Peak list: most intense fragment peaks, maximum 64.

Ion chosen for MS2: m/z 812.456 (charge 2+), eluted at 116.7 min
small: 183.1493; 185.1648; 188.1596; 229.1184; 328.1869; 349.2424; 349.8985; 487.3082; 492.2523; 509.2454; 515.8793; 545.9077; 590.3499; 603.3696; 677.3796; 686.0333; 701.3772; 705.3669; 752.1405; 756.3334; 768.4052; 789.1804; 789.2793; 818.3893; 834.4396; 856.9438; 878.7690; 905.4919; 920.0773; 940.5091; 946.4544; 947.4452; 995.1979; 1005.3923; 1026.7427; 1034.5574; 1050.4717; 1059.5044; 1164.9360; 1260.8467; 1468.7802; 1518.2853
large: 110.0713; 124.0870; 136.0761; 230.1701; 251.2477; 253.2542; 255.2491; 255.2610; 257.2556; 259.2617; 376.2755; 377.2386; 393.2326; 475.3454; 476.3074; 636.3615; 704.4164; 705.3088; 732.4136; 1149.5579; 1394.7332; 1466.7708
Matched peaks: 376.2755 y1; 475.3454 y2; 834.4396 y5; 1034.5574 y7; 377.2386 b1; 476.3074 b2; 590.3499 b3; 677.3796 b4; 905.4919 b6; 1149.5579 b8; 349.2424 a1; 230.1701 intact tag
Leading candidate: [+229.1629]-FVNSIDEDVK[+229.1629]
Estimated confidence: 90%
Alternatives: nothing close
Modified residues: a TMT 6/10/11-plex tag on the N-terminus and a TMT 6/10/11-plex tag on K10
Molecular formula: C67[13C]8H120N14[15N]2O23
Theoretical neutral mass: 1622.8921 Da
Protein: Mesencephalic astrocyte-derived neurotrophic factor homolog (MGAL_10B080209, A0A8B6DAP3)
Taxon: Mytilus galloprovincialis
Measured neutral mass: 1622.897 Da

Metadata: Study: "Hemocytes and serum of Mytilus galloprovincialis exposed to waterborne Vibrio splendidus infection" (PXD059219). Sample organism: Mytilus galloprovincialis. Recorded for this sample: run type: fraction series; material: hemocytes; tmt mix: 5 control and 5 Vibrio splendidus infected pools; fraction: high pH fraction 4. Enzyme: trypsin. Spectrometer: LTQ Orbitrap Elite.